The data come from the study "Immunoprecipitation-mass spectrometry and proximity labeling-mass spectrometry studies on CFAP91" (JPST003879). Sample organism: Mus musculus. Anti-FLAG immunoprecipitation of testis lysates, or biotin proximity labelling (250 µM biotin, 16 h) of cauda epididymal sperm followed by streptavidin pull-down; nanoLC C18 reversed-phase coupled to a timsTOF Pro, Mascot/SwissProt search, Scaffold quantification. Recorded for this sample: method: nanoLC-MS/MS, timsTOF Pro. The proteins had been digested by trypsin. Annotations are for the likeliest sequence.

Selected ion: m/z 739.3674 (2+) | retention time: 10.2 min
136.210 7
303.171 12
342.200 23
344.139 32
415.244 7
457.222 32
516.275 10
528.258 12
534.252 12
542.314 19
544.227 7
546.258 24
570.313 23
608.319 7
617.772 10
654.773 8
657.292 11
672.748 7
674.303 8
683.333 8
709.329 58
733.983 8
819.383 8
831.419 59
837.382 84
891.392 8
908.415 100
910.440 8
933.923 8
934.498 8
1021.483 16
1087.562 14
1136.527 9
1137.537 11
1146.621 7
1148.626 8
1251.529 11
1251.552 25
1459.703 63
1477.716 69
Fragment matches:
303.171	y3
342.200	b3
457.222	b4
528.258	y5-H2O
542.314	a5
546.258	y5
570.313	b5
617.772	y11-NH3++
674.303	y12-NH3++
709.329	y6
819.383	y7-H2O
837.382	y7
891.392	y8-NH3
908.415	y8
1136.527	y10
1137.537	y10 M+1
1251.552	y11
1477.716	parent
Possible identities:
1. ILDDLAQYNEAGR (confident)
Elemental formula: C63H100N18O23; Error: -0.4 ppm; Matched intensity: 62%; Bonds covered: 8 of 12; Protein's organism: Mus musculus; Observed mass: 1476.720 Da; Order not shown by the fragments: N9-E10, A11-R13